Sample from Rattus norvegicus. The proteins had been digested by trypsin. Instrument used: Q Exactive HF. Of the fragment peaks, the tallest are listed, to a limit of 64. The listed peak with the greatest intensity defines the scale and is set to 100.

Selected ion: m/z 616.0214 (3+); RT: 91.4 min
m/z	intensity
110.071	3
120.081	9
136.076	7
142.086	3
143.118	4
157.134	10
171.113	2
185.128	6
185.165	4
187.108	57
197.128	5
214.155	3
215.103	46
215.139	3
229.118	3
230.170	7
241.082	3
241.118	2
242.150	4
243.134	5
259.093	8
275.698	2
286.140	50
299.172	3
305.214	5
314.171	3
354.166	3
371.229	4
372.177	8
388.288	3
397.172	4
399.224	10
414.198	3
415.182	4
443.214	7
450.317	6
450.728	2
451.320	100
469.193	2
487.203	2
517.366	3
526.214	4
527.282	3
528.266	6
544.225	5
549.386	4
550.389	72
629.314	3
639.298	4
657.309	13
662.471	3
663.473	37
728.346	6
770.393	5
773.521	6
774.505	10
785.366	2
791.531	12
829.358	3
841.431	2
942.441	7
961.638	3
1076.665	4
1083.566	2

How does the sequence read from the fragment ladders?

In neutral form, the 3+ precursor at m/z 616.0214 has a mass of 1845.042 Da.

We read the y series from the C-terminus, starting from water plus a proton (19.018):
y1 451.320: +432.302 = K(+304.21)
y2 550.389: +99.069 = V
y3 663.473: +113.084 = L/I
y4 791.531: +128.058 = Q
y6 961.638: +170.107 = a gap that fits A + V, or G + L/I (order open)
y7 1076.665: +115.027 = D
MH+ minus the last y ion: 769.38 = a gap, left open

The b ladder begins at 1.007 (a proton) and is read from the N-terminus:
b2 215.103: +214.096 = a gap that fits D + V (order open)
b3 286.140: +71.037 = A
b4 399.224: +113.084 = L/I
b5 528.266: +129.042 = E
b6 657.309: +129.043 = E
b7 770.393: +113.084 = L/I
b9 942.441: +172.048 = a gap that fits D + G (order open)

Between the cleavages of b 942.441 and y 961.638, by the precursor mass: 57.02 = G
Between the cleavages of b 942.441 and y 791.531, by the precursor mass: 113.08 = L/I

What the steps support is <gap 214.096>ALEELDGLQLVK[TMTpro]; they leave the rest open. Leu and Ile weigh the same, so both are written L.

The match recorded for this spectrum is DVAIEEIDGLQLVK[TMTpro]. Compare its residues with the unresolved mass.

214.096 = DV (calculated 214.095)
Whole peptide: calculated 1845.042 Da, measured 1845.042.

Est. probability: 99%
Identified fragments: 143.118 = int VA-CO, 157.134 = int AI-CO, 171.113 = int VA, 185.128 = int AI, 187.108 = a(2), 214.155 = int LQ-CO, 215.103 = b(2), 215.139 = int IE-CO, 229.118 = int ID, 241.082 = int EE-H2O, 242.150 = int LQ, 243.134 = int IE, 259.093 = int EE, 275.698 = y(2)²⁺, 286.140 = b(3), 299.172 = int GLQ, 305.214 = intact tag, 314.171 = int AIE, 354.166 = int IEE-H2O, 371.229 = a(4), 372.177 = int IEE, 399.224 = b(4), 414.198 = int DGLQ, 415.182 = int EIDG, 443.214 = int AIEE, 451.320 = y(1), 487.203 = int EEID, 528.266 = b(5), 550.389 = y(2), 629.314 = a(6), 639.298 = b(6)-H2O, 657.309 = b(6), 663.473 = y(3), 770.393 = b(7), 773.521 = y(4)-H2O, 774.505 = y(4)-NH3, 791.531 = y(4), 942.441 = b(9), 961.638 = y(6), 1076.665 = y(7)